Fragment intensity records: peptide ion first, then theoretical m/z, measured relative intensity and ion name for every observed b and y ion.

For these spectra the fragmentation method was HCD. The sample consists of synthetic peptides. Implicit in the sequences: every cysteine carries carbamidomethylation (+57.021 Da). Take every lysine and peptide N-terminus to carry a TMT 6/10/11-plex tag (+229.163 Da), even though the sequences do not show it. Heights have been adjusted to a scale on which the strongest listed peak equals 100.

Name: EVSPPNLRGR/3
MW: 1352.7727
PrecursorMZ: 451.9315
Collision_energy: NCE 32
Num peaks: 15
175.119 12 y(1)
232.140 8 y(2)
359.213 16 b(1)
405.241 24 y(7)^2
448.757 20 y(8)^2
458.281 32 b(2)
498.291 28 y(9)^2
501.326 4 y(4)
545.313 100 b(3)
561.827 8 b(8)^2
615.369 4 y(5)
712.421 12 y(6)
809.474 8 y(7)
853.462 4 b(6)
896.506 4 y(8)

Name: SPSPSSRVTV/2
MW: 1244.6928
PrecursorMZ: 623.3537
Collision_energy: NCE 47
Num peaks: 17
118.086 4 y(1)
219.134 24 y(2)
317.202 81 b(1)
318.202 15 y(3)
414.255 4 b(2)
464.756 18 b(7)^2
465.256 11 y(9)^2
474.303 10 y(4)
501.287 100 b(3)
561.336 7 y(5)
564.814 6 b(9)^2
648.367 5 y(6)
685.372 19 b(5)
745.420 20 y(7)
772.404 13 b(6)
832.452 7 y(8)
929.505 33 y(9)

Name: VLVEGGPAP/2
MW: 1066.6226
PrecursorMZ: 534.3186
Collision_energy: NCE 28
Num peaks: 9
116.071 69 y(1)
187.108 5 y(2)
284.160 7 y(3)
442.323 6 b(2)
541.391 13 b(3)
670.434 8 b(4)
727.455 7 b(5)
784.477 100 b(6)
952.567 67 b(8)

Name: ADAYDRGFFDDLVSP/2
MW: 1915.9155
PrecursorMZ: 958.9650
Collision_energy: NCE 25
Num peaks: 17
116.071 4 y(1)
203.103 10 y(2)
301.207 2 b(1)
416.234 11 b(2)
636.814 3 b(9)^2
694.328 30 b(10)^2
751.841 51 b(11)^2
765.362 10 b(5)
808.383 25 b(12)^2
857.917 91 b(13)^2
901.433 100 b(14)^2
921.463 3 b(6)
1152.568 8 y(10)
1501.696 6 y(13)
1502.675 5 b(11)
1616.723 2 y(14)
1714.827 4 b(13)

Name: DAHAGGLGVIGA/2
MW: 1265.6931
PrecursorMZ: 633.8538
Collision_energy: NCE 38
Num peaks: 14
147.076 2 y(2)
260.160 2 y(3)
345.197 5 b(1)
369.690 100 b(6)^2
416.234 9 b(2)
426.240 23 y(10)^2
454.743 78 b(8)^2
504.277 3 b(9)^2
553.293 12 b(3)
624.330 5 b(4)
681.352 2 b(5)
738.373 6 b(6)
851.457 2 b(7)
908.479 6 b(8)

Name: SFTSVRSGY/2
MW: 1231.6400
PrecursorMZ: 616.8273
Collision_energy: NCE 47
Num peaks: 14
182.081 51 y(1)
239.103 21 y(2)
317.202 67 b(1)
326.135 3 y(3)
454.264 4 b(6)^2
464.271 69 b(2)
482.236 13 y(4)
565.318 86 b(3)
581.304 9 y(5)
652.350 100 b(4)
668.336 9 y(6)
751.419 13 b(5)
769.384 10 y(7)
916.452 10 y(8)